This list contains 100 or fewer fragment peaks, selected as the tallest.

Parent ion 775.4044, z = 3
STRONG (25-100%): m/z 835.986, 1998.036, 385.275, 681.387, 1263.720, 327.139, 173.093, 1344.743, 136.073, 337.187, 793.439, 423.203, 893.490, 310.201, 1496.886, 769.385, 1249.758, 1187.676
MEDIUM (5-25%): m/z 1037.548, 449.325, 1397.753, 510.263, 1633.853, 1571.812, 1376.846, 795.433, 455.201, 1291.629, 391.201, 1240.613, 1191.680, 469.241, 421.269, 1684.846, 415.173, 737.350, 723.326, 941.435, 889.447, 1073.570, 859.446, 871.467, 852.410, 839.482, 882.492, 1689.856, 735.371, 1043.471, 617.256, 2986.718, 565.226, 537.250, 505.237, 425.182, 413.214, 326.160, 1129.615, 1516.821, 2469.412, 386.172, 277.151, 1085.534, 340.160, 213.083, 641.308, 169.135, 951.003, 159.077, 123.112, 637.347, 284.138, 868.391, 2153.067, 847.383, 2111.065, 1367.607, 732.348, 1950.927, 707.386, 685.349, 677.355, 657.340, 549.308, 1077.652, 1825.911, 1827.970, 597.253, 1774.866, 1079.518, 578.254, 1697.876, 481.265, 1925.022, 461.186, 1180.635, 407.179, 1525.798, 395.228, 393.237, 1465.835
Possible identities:
#1 DPNPDDPLVPEIARIYKTDR (prob. 0.90)
Mods: none | Formula: C102H162N28O34 | Explained intensity: 22% | Bond coverage: 8 of 19
Annotated peaks: y3 391.201, y6 795.433, y11 2+ 681.387, y14 2+ 835.986, y15 2+ 893.490, y16 2+ 951.003, y17 1998.036, b2 213.083, b3 327.139, y11-NH3 1344.743, b10-NH3 1043.471, precursor-H2O 3+ 769.385, Y immonium 136.073

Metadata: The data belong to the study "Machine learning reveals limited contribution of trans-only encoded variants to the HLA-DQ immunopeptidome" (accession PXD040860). The analysed material came from Homo sapiens. The sample: run type: fraction series; strain: IHW09043; material: HLA-homozygous B lymphoblastoid cells; medium: RPMI with 15% fetal bovine serum and sodium pyruvate; extract: HLA-DQ-bound peptides (SPVL3 antibody affinity eluate); fraction: RP-HPLC fraction 23. The peptides were analyzed without enzymatic digestion. Data were collected on TripleTOF 5600.